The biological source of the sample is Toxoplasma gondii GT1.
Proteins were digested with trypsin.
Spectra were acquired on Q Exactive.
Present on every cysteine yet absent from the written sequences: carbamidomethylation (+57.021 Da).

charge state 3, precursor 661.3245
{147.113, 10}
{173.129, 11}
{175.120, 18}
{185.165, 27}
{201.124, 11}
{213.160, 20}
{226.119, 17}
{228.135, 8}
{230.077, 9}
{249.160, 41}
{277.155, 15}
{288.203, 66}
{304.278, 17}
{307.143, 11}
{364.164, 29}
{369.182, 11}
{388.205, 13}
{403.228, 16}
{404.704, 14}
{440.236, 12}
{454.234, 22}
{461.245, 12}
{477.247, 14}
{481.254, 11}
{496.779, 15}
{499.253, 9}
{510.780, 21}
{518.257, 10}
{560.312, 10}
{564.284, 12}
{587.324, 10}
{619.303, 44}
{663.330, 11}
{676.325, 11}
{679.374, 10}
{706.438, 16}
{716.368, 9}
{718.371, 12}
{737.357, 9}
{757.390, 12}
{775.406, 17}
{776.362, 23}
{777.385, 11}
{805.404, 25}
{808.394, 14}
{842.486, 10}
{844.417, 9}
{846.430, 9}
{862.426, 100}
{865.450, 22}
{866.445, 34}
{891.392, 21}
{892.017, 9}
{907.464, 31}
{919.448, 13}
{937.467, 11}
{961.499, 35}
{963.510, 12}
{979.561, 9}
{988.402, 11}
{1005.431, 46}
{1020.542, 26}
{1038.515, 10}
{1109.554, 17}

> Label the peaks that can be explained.
147.113 y1, 307.143 y2, 364.164 y3, 477.247 y4, 564.284 y5, 776.362 y7, 891.392 y8, 1005.431 y9, 277.155 b2, 988.402 y9-NH3, 775.406 b8-H2O, 846.430 b9-H2O, 249.160 a2

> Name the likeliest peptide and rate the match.
LYASSGLTAINDDPSLGCK (prob. 99%)

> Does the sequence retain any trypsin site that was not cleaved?
Count: 0.

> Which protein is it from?
MIC2-associated protein M2AP (TGGT1_214940, A0A125YM06), residues 209 to 227.

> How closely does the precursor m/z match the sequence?
Calc. m/z 661.3227, error +2.7 ppm.